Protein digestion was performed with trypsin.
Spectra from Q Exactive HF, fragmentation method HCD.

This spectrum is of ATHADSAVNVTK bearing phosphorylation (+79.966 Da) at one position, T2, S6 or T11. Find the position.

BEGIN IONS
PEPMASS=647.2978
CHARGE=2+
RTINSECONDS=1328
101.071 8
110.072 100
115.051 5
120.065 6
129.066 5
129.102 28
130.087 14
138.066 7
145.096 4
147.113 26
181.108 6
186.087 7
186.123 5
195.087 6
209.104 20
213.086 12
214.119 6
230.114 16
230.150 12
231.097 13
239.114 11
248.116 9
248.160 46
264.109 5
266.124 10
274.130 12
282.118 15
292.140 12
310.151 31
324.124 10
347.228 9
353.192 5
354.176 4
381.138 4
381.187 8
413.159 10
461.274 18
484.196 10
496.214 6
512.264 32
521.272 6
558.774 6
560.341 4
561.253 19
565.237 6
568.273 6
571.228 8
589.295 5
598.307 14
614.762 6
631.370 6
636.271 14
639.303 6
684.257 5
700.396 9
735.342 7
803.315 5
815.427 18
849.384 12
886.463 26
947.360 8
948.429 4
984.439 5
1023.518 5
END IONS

The modification sits at S6, so the peptide is ATHADS[Phospho]AVNVTK. With the modification on S6 there is a fit to b3 at 310.151, b4 at 381.187 and y10++ at 561.253; with it on T2 there is not. The modification must be on S6, not on T11, to fit y2 at 248.160, y3 at 347.228 and y4 at 461.274.

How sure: firm, 99%
Identified fragments: 147.113 -> y1, 248.160 -> y2, 347.228 -> y3, 461.274 -> y4, 560.341 -> y5, 631.370 -> y6, 984.439 -> y9, 561.253 -> y10++, 310.151 -> b3, 381.187 -> b4, 496.214 -> b5, 947.360 -> b9, 129.102 -> y1-H2O, 130.087 -> y1-NH3, 230.150 -> y2-H2O, 700.396 -> y7-H3PO4, 815.427 -> y8-H3PO4, 886.463 -> y9-H3PO4, 1023.518 -> y10-H3PO4, 512.264 -> y10-H3PO4++, 292.140 -> b3-H2O, 565.237 -> b6-H3PO4, 636.271 -> b7-H3PO4, 735.342 -> b8-H3PO4, 849.384 -> b9-H3PO4, 145.096 -> a2, 353.192 -> a4, 598.307 -> precursor-H3PO4++, 181.108 -> internal HA-CO, 186.123 -> internal VN-CO, 209.104 -> internal HA, 214.119 -> internal VN, 239.114 -> internal TH, 110.072 -> H immonium